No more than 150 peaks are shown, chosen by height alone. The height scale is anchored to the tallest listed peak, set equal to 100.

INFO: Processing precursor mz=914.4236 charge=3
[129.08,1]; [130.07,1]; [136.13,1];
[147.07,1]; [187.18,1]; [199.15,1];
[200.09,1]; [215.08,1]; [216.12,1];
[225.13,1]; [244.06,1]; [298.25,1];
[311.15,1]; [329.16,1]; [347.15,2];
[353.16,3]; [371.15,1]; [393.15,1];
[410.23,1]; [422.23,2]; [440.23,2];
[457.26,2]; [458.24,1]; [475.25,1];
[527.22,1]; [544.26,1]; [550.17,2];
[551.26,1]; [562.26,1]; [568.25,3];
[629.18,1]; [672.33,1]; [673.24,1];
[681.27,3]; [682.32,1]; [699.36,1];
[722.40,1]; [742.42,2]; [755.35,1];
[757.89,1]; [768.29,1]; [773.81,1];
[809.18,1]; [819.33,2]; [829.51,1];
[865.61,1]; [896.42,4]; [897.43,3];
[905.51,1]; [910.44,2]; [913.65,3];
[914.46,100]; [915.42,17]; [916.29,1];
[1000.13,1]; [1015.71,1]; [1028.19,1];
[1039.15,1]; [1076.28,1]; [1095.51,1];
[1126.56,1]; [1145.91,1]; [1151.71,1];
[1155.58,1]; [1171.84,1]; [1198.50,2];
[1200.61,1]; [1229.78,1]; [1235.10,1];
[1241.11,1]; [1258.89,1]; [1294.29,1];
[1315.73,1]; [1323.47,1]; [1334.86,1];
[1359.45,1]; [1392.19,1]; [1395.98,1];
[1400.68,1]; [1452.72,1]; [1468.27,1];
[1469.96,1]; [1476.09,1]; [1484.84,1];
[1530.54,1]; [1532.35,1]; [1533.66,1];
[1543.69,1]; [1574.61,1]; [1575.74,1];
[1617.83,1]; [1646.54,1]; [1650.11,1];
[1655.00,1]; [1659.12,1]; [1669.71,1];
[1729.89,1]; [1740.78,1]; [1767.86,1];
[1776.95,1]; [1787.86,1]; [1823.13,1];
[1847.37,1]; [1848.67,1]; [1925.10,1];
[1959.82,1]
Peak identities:
  147.07 y1+ +K
  393.15 y3+ +M[Oxidation]V
  722.40 y6+ +SNQ
  819.33 y7+ +P
  410.23 y7++
  1095.51 y9+ +FE
  1198.50 y10+ +C
  1484.84 y13+ +TNA
  742.42 b6+
  829.51 b7+ +S
  1015.71 b9+ +VS
  1543.69 b14+
  1646.54 b15+ +C
  129.08 y1-H2O+
  910.44 b8-H2O+
  1126.56 b10-H2O+
  136.13 immonium Y
Best match: AYHEQLSVSEITNACFEPSNQM[Oxidation]VK
Confidence: 0.99
Molecular formula: C117H181N31O41S2 | Monoisotopic mass: 2740.2473 Da | Mass error: +0.6 ppm | Backbone bonds with an ion: 10 of 23 | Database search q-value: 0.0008 | Neutral mass: 2740.249 Da

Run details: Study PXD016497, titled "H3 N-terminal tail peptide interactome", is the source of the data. The sample comes from Xenopus laevis. Sample conditions: material: egg extract; extract: biotinylated H3.3 N-terminal tail peptide pull-down, streptavidin beads. The protein sample was treated with trypsin for digestion. These are HCD spectra acquired on Orbitrap Fusion. Expect fragment mass errors of up to 0.5 m/z.